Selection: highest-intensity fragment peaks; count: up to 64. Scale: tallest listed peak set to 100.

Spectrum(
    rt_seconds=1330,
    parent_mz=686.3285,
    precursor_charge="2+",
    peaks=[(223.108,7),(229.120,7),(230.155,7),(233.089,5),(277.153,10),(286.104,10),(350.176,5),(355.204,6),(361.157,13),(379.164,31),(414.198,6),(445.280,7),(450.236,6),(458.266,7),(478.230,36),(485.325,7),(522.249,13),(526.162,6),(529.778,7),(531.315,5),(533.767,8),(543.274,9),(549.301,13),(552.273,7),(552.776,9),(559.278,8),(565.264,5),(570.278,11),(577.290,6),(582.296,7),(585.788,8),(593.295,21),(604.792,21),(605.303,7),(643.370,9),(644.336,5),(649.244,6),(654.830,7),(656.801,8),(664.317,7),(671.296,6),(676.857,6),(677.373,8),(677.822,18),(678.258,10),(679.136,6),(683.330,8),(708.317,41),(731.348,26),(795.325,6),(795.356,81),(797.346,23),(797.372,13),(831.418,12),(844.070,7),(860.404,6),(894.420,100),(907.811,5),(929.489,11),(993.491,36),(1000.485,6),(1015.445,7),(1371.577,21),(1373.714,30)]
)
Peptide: YSQVVSN[+0.9840]ALDM[+15.9949]K [very strong, 99%]
PTMs: deamidation on N7 and oxidation on M11
Calculated monoisotopic mass: 1370.6388 Da
Precursor mass error: +2.7 ppm
Intensity explained: 56%
Backbone bonds with an ion: 7 of 11
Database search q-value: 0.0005
Order taken from the database: S2-Q3, L9-K12
Explained peaks: 894.420 y8, 795.356 y7, 708.317 y6, 478.230 b4, 993.491 y9, 379.164 b3, 604.792 y11^2, 593.295 y5, 677.822 p-NH3^2, 549.301 a5, 361.157 b3-H2O, 522.249 y4, 929.489 y9-CH4SO, 552.776 y10-NH3^2, 559.278 b5-H2O, 223.108 a2, 552.273 y10-H2O^2, 664.317 b6, 450.236 a4, 577.290 b5, 233.089 b2-H2O

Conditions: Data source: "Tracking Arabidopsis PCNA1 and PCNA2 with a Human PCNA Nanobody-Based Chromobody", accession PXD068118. Biological source: Arabidopsis thaliana. Protein cleavage by trypsin. Measurements were performed with timsTOF Pro 2 as the instrument.